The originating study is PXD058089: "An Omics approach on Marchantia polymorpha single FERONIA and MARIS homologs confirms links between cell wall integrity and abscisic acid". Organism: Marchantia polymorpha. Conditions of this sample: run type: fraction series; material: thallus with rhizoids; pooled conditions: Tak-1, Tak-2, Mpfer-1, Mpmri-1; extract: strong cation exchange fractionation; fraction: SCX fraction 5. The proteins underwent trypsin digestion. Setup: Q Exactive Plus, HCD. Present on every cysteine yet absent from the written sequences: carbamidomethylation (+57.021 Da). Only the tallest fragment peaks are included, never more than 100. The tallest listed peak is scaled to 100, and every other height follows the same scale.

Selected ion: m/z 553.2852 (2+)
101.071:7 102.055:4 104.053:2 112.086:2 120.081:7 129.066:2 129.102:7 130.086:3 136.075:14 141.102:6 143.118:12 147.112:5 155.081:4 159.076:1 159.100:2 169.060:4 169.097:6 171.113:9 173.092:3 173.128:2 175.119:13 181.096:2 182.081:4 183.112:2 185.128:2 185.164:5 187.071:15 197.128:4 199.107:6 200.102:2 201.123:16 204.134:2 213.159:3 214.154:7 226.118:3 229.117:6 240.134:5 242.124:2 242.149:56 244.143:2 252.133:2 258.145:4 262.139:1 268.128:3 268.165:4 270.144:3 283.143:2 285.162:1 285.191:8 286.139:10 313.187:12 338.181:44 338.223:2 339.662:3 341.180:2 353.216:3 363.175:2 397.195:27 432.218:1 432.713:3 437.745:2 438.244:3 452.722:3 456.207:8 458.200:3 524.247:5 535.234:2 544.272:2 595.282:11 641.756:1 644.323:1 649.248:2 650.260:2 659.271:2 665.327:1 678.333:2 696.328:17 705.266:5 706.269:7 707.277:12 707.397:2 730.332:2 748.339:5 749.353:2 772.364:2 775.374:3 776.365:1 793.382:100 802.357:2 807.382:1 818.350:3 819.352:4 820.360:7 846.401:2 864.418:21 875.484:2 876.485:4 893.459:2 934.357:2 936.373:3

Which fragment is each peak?
175.119: y1, 338.181: y2, 524.247: y4, 595.282: y5, 696.328: y6, 793.382: y7, 397.195: y7^2+, 864.418: y8, 432.713: y8^2+, 129.066: b2, 242.149: b3, 313.187: b4, 339.662: y6-H2O^2+, 775.374: y7-H2O, 846.401: y8-H2O, 101.071: a2, 214.154: a3, 285.191: a4, 141.102: int. AP-CO, 143.118: int. GI-CO, 155.081: int. TA-H2O, 159.076: int. AD-CO, 169.097: int. AP, 171.113: int. GI, 173.092: int. TA, 181.096: int. PT-H2O, 185.128: int. IA, 187.071: int. AD, 199.107: int. PT, 252.133: int. APT-H2O, 270.144: int. APT, 341.180: int. APTA, 456.207: int. PTAAD, 112.086: R-NH3 immonium, 136.075: Y immonium

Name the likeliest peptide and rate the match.
AGIAPTAADYR
Confidence in the match: 0.99
Runners-up: none

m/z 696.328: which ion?
The m/z 696.328 peak is y6, meaning the last 6 residues (TAADYR), charge 1+.

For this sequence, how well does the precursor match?
From the calculated m/z, 553.2855, an error of -0.5 ppm follows.

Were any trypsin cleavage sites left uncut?
There are none.

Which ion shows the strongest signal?
Ion y7 is the peak at m/z 793.382: the last 7 residues (PTAADYR), charge 1+.